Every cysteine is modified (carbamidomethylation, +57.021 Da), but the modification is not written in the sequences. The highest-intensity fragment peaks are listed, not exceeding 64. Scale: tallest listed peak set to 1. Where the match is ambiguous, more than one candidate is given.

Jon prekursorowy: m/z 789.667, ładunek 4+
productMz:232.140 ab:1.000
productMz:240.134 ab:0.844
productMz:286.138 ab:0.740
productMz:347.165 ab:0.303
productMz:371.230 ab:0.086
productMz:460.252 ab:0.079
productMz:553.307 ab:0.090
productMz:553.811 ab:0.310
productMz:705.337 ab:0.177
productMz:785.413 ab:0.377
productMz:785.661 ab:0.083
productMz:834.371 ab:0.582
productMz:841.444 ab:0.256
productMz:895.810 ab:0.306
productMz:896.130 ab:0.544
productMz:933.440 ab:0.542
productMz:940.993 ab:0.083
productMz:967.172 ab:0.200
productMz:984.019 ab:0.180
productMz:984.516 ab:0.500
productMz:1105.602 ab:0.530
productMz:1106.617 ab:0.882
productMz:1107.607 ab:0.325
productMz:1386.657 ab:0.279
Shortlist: {"EKNVFLQLNADKIAGKPENIVENMIN(+0.98)GR": "high, 90%"}
PTMs: deamidation on N26
Theoretical neutral mass: 3154.6445 Da
Share of listed intensity explained: 60%
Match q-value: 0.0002
Neutral mass: 3154.639 Da
Ion assignments: 232.140 [y(2)]; 240.134 [b(2)-18]; 286.138 [int(IN(+0.98)G)]; 834.371 [y(7)]; 933.440 [y(8)]; 785.413 [prec-17^4]; 895.810 [y(24)^3]; 347.165 [y(3)]; 1386.657 [y(12)]; 841.444 [b(7)-18]; 705.337 [y(6)]; 785.661 [prec-17^4+i]; 460.252 [y(4)]

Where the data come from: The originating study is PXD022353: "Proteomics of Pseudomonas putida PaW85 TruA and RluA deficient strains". Sample species: Pseudomonas putida KT2440. Experimental condition: strain: PaW85 (KT2440 isogenic); material: whole cells; genotype: rluA deletion; medium: M9 glucose + casamino acids; time: mid-log phase. Protease used: trypsin. The data come from LTQ Orbitrap XL.